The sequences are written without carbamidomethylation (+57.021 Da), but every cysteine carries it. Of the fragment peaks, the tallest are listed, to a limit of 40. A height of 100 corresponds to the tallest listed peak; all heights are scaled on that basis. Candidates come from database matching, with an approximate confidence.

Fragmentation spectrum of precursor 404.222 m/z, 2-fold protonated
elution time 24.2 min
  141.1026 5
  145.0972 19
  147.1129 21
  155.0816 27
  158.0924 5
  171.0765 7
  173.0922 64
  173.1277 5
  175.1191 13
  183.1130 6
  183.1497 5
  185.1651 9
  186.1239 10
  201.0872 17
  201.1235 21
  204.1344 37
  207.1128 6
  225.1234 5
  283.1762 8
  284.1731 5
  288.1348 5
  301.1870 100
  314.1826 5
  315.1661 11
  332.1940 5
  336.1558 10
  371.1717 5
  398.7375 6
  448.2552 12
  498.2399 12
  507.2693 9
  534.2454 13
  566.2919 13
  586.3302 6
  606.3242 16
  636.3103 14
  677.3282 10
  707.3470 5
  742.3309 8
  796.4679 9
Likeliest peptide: LQSFQGK 98%
Modifications: none | Calculated mass: 806.4287 Da | Backbone bonds with an ion: 4 of 6 | Observed mass: 806.429 Da
Fragment ions: 147.1129 = y1, 204.1344 = y2, 332.1940 = y3, 566.2919 = y5, 186.1239 = y2-H2O, 314.1826 = y3-H2O, 315.1661 = y3-NH3, 677.3282 = y6-NH3, 225.1234 = b2-NH3, 301.1870 = a3

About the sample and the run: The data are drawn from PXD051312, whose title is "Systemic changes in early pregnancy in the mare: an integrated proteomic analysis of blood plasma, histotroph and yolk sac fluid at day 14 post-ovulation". Sampled organism(s): Equus caballus. The study examines systemic proteome changes in early equine pregnancy by comparing blood plasma from pregnant and non-pregnant Thoroughbred mares at day 14 after ovulation. Plasma results were aligned with proteomes of uterine fluid (histotroph) and conceptus yolk sac fluid from 14-day pregnant mares. Digestion: trypsin. The experiment used HCD for fragmentation.